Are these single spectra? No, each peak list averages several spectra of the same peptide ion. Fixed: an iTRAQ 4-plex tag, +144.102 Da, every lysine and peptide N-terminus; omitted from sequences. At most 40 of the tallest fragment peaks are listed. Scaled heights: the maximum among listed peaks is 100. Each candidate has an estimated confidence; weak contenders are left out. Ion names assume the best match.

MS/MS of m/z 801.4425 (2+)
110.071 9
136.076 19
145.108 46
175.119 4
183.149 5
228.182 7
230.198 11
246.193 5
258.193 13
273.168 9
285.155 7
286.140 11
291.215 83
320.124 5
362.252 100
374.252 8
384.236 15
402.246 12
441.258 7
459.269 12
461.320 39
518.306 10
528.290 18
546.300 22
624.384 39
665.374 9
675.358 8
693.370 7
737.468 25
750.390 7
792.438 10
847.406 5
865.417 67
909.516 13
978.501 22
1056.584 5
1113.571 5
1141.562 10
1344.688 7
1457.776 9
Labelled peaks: 291.215 (y1 +K); 362.252 (y2 +A); 461.320 (y3 +V); 624.384 (y4 +Y); 737.468 (y5 +I); 909.516 (y7 +GD); 1056.584 (y8 +F); 1344.688 (y12); 258.193 (b1 +L); 402.246 (b3 +GS); 459.269 (b4 +G); 546.300 (b5 +S); 693.370 (b6 +F); 750.390 (b7 +G); 865.417 (b8 +D); 978.501 (b9 +I); 1141.562 (b10 +Y); 384.236 (b3-H2O); 441.258 (b4-H2O); 528.290 (b5-H2O); 675.358 (b6-H2O); 847.406 (b8-H2O); 230.198 (a1); 374.252 (a3); 518.306 (a5); 665.374 (a6); 1113.571 (a10); 792.438 (precursor-H2O++); 286.140 (int. GDI); 320.124 (int. FGD); 136.076 (imm. Y); 145.108 (cleaved tag)
ID: LGSGSFGDIYVAK
Est. probability: 0.99
Molecular formula: C68[13C]6H116N16[15N]2O21
Bond coverage: 11 of 12
Species: Plasmodium falciparum

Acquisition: The origin of the sample is Plasmodium falciparum. Peptide fragmentation: HCD.